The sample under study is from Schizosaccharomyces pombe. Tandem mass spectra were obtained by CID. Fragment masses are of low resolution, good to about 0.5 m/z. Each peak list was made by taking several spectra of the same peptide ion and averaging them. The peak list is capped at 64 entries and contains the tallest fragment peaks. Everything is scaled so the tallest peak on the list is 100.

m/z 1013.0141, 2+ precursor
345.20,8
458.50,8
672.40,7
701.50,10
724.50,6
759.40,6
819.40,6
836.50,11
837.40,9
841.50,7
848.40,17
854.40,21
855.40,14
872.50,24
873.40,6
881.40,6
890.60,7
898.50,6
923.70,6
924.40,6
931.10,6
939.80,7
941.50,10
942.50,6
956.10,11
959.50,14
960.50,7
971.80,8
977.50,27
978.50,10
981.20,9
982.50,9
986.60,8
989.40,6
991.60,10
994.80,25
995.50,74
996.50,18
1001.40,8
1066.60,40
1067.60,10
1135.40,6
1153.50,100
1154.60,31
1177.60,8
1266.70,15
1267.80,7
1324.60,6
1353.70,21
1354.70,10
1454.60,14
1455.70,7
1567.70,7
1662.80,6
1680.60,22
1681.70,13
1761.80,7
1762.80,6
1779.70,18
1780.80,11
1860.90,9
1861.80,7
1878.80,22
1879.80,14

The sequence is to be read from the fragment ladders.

Precursor at m/z 1013.0141 and 2+, hence neutral mass 2024.014 Da.

Take water plus a proton (19.018) as the start and read the y series from the C-terminus:
y? 345.20: +326.18 = a gap consistent with Y + Y
y? 458.50: +113.30 = L/I
y? 701.50: +243.00 = a mass that would fit D + K/Q, or E + N, or G + W, or R + S
y? 848.40: +146.90 = a gap consistent with F, or M(+15.99)
y? 995.50: +147.10 = F
y? 1066.60: +71.10 = A
y? 1153.50: +86.90 = S
y? 1266.70: +113.20 = L/I
y? 1353.70: +87.00 = S
y? 1454.60: +100.90 = T
Remainder from the last y ion to MH+: 570.42 = a gap, not read here

b ions: N-terminus first, starting mass one proton (1.007):
b? 672.40: +671.39 = a gap, not read here
b? 759.40: +87.00 = S
b? 872.50: +113.10 = L/I
b? 959.50: +87.00 = S
b? 1177.60: +218.10 = a mass that would fit A + F, or A + M(+15.99), or C + D, or M + S
b? 1324.60: +147.00 = a gap consistent with F, or M(+15.99)
b? 1680.60: +356.00 = a gap, not read here
b? 1779.70: +99.10 = V
b? 1878.80: +99.10 = V
Final b -> MH+ less water: 128.21 = K/Q

Reading, N- to C-terminus: [gap 570.42]TSLSAF[gap 147.00][gap 243.00]LVV(K/Q) (unresolved stretches are given as masses). Any L could be I.

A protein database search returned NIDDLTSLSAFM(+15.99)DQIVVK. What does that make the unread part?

570.42 Da is NIDDL, whose residues add up to 570.265.
147.00 Da is M(+15.99), whose residues add up to 147.035.
243.00 Da is DQ, whose residues add up to 243.086.
Calculated mass 2024.014 Da; observed 2024.014 Da.

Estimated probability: 99%
Annotated peaks: y3 at 345.20; y4 at 458.50; b6 at 672.40; y6 at 701.50; b7 at 759.40; y7 at 848.40; b8-H2O at 854.40; b8 at 872.50; b8 13C at 873.40; b9-H2O at 941.50; y17^2 at 956.10; b9 at 959.50; b9 13C at 960.50; y8-H2O at 977.50; y8 at 995.50; y8 13C at 996.50; y9 at 1066.60; y9 13C at 1067.60; y10-H2O at 1135.40; y10 at 1153.50; y10 13C at 1154.60; b11 at 1177.60; y11 at 1266.70; y11 13C at 1267.80; b12 at 1324.60; y12 at 1353.70; y12 13C at 1354.70; y13 at 1454.60; y13 13C at 1455.70; b15-H2O at 1662.80; b15 at 1680.60; b15 13C at 1681.70; b16-H2O at 1761.80; b16 at 1779.70; b16 13C at 1780.80; b17-H2O at 1860.90; b17 at 1878.80; b17 13C at 1879.80